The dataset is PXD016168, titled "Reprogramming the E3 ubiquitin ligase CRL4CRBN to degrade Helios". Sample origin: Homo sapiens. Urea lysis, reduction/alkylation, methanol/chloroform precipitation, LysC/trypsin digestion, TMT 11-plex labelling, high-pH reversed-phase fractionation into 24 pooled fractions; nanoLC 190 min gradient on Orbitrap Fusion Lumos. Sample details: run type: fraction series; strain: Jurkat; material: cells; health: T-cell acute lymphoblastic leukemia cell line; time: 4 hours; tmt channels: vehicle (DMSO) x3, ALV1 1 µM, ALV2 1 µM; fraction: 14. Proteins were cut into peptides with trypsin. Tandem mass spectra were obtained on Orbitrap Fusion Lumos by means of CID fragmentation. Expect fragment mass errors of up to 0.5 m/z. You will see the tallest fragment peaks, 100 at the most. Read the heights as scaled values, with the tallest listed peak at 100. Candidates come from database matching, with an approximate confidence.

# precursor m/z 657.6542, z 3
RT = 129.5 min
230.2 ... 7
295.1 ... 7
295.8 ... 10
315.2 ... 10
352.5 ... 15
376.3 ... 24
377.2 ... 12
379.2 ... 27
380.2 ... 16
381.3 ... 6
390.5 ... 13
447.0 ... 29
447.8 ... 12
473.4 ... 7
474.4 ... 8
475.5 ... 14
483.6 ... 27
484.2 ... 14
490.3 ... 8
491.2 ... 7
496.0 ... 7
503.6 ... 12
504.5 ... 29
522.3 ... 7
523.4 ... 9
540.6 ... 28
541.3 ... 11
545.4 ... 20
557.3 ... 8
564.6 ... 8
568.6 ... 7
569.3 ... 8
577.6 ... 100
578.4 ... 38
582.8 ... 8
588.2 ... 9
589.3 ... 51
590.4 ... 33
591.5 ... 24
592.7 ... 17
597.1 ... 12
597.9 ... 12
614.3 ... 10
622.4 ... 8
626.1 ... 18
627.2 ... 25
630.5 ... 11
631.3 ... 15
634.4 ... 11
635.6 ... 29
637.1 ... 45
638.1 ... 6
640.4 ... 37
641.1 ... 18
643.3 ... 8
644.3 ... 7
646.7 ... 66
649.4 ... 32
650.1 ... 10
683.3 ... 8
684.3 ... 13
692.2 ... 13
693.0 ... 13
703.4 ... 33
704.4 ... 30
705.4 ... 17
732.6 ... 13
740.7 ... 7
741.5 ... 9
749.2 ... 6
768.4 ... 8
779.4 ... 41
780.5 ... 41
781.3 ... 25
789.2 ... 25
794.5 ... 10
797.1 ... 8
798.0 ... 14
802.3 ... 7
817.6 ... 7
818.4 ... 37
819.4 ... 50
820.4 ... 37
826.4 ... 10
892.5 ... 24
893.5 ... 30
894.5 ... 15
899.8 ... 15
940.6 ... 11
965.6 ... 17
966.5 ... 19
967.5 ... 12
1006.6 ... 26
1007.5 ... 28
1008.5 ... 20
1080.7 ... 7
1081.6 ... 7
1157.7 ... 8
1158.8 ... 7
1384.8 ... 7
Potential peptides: {"[+229.1629]-YQEELNFDNPLGM[+15.9949]R": "very high, 99%"}
Modified residues: a TMT 6/10/11-plex tag on the N-terminus and oxidation on M13
Monoisotopic mass: 1969.9407 Da
Matched intensity: 26%
Bonds covered: 7 of 13
Measured neutral mass: 1969.941 Da
Order not fixed by the main ion series: Y1-E4, P10-L11, G12-R14
Fragment assignments:
577.6 b7^2+
589.3 y5
779.4 b4
818.4 y7
703.4 y6
540.6 y9^2+
379.2 y3
483.6 y8^2+
1006.6 b6
892.5 b5
965.6 y8
692.2 b9^2+
597.1 y10^2+
474.4 y8-H2O^2+ or y4-H2O
622.4 a3
797.1 b11^2+
295.1 y5^2+